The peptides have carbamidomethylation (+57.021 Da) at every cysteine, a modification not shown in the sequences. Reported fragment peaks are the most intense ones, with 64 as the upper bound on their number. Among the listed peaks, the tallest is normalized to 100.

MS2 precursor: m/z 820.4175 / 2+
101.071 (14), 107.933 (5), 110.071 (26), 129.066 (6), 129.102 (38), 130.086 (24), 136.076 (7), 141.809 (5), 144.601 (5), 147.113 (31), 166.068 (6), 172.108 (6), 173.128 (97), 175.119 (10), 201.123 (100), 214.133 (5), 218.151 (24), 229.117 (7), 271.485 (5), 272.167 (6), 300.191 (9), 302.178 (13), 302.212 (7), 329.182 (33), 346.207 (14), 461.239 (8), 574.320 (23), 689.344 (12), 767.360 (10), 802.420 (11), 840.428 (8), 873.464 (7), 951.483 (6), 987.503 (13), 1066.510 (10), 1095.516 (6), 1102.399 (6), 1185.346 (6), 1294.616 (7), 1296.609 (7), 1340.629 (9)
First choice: TVVTDHNAIDLDQAK
Match confidence: firm
PTMs: none | Molecular formula: C69H114N20O26 | Precursor error: -0.5 ppm | Bond coverage: 11 of 14 | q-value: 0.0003 | Taxon: Phaeodactylum tricornutum | Observed mass: 1638.820 Da | Order not shown by the fragments: T1-V2, T4-H6
Identified fragments: 201.123 is b2, 173.128 is a2, 129.102 is y1-H2O, 329.182 is y3-NH3, 147.113 is y1, 110.071 is immonium H, 130.086 is y1-NH3, 218.151 is y2, 574.320 is y5, 346.207 is y3, 101.071 is immonium Q, 987.503 is y9, 689.344 is y6, 802.420 is y7, 1066.510 is b10, 767.360 is b7, 1340.629 is y12, 300.191 is b3, 461.239 is y4, 873.464 is y8, 229.117 is internal ID, 1294.616 is b12, 951.483 is b9

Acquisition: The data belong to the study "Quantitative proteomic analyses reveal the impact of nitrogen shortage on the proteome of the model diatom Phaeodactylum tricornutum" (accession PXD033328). The sample material stems from Phaeodactylum tricornutum. Experimental condition: strain: Pt1 CCMP2561; material: cells; time: 7 days. Protease used: trypsin. Instrument: Q Exactive HF; fragmentation: HCD.